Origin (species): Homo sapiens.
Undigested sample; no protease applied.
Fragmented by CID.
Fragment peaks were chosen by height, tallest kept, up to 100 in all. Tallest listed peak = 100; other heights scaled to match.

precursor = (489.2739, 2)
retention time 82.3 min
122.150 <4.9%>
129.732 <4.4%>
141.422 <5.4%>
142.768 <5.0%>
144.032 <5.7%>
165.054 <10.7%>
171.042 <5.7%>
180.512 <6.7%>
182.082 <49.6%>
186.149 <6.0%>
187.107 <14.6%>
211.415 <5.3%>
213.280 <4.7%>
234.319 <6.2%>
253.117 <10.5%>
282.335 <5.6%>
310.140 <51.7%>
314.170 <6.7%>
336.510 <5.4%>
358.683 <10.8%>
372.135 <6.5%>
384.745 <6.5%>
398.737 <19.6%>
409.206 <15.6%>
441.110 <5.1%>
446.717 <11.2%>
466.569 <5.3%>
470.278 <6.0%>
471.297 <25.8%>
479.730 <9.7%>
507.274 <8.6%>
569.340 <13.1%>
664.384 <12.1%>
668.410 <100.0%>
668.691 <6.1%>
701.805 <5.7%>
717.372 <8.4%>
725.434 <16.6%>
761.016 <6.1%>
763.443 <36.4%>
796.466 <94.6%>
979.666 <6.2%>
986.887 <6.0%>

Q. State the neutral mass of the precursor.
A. The value is 976.533 Da, the product of (m/z − 1.00728) and 2.

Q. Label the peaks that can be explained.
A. 182.082 y(1) | 187.107 a(2) | 253.117 y(2) | 310.140 y(3) | 314.170 b(3) | 398.737 b(8)++ | 409.206 y(4) | 470.278 b(4) | 569.340 b(5) | 664.384 y(6) | 668.410 b(6) | 725.434 b(7) | 763.443 y(7) | 796.466 b(8)

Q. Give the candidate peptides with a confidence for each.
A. DVVRVVGAY
Assignment confidence: very strong
Not ruled out: none

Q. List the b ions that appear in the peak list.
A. b3, b4, b5, b6, b7 and b8.

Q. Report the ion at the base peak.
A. The peak at m/z 668.410 is the ion b(6), which here means the first 6 residues (DVVRVV), charge 1+.

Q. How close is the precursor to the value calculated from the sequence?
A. With a calculated m/z of 489.2744, the error comes to -1.0 ppm.